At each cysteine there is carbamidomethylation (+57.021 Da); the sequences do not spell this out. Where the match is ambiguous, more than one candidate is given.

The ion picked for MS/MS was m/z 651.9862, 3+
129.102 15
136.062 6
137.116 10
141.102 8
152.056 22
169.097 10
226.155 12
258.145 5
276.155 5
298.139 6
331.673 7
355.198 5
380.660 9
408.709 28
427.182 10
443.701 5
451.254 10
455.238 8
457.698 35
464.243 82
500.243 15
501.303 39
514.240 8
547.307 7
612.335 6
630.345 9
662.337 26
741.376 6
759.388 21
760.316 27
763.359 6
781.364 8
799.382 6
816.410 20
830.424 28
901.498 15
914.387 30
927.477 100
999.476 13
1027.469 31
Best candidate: IHRAS(+79.97)DPGLPAEEPKEK, 99%
PTMs: phosphorylation on S5
Theoretical neutral mass: 1952.9357 Da
Intensity explained: 86%
Bond coverage: 8 of 16
From protein: Multifunctional protein CAD (CAD, P27708)
Residues: 1855-1871
Taxon: Homo sapiens
Observed mass: 1952.937 Da
Peak labels:
mz,ion
129.102,y1-H2O
141.102,internal PA-CO
169.097,internal PA
226.155,internal PK
258.145,y2-H2O
276.155,y2
298.139,internal PAE
331.673,b6-H3PO4++
355.198,internal EPK
380.660,b6++
408.709,b8-H3PO4++
427.182,internal PAEE
455.238,y8-H2O++
457.698,b8++
464.243,y8++
501.303,y4
514.240,b9++
547.307,b5-H3PO4
612.335,y5-H2O
630.345,y5
662.337,b6-H3PO4
741.376,y6-H2O
759.388,y6
760.316,b6
816.410,b8-H3PO4
830.424,y7
914.387,b8
927.477,y8
999.476,a9
1027.469,b9

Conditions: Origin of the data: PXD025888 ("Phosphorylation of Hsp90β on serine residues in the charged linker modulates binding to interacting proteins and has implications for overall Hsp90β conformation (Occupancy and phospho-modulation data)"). Material from Homo sapiens was analysed. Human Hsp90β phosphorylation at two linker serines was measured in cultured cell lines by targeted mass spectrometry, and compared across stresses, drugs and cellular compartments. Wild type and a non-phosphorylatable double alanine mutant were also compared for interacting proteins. Measurements were performed with Orbitrap Fusion as the instrument.